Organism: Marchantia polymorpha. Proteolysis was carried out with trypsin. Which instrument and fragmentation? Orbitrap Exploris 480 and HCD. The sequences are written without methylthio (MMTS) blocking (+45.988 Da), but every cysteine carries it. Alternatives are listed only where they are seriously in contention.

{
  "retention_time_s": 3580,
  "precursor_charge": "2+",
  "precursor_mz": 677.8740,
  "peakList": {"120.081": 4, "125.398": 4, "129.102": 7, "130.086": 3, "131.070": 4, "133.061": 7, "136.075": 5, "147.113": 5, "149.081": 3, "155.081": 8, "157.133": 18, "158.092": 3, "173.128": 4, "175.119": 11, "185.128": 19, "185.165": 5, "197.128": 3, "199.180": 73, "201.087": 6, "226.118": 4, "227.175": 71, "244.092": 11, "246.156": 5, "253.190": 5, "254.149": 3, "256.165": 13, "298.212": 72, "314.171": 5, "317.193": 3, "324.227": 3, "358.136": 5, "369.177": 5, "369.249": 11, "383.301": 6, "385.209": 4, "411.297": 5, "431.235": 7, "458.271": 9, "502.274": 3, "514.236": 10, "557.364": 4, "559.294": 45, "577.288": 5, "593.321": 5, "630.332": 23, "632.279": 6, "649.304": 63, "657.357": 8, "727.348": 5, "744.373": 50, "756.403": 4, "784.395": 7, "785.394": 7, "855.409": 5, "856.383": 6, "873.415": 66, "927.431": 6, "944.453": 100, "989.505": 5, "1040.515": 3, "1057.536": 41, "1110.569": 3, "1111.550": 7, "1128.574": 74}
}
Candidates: {"LIALAENAGANAAR": "99%"}
Theoretical neutral mass: 1353.7365 Da
Intensity explained: 78%
Bonds covered: 12 of 13
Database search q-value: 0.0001
Order taken from the database: none
Interpreted peaks: 157.133 int(IA-CO), 158.092 y1-NH3, 175.119 y1, 185.128 int(IA), 199.180 a2, 201.087 int(AE), 227.175 b2, 244.092 int(EN), 246.156 y2, 256.165 int(ALA), 298.212 b3, 314.171 int(LAE), 317.193 y3, 369.249 int(IALA), 383.301 a4, 385.209 int(ALAE), 411.297 b4, 431.235 y4, 502.274 y5, 559.294 y6, 630.332 y7, 727.348 y8-NH3, 744.373 y8, 855.409 y9-H2O, 856.383 y9-NH3, 873.415 y9, 927.431 y10-NH3, 944.453 y10, 1040.515 y11-NH3, 1057.536 y11, 1110.569 y12-H2O, 1111.550 y12-NH3, 1128.574 y12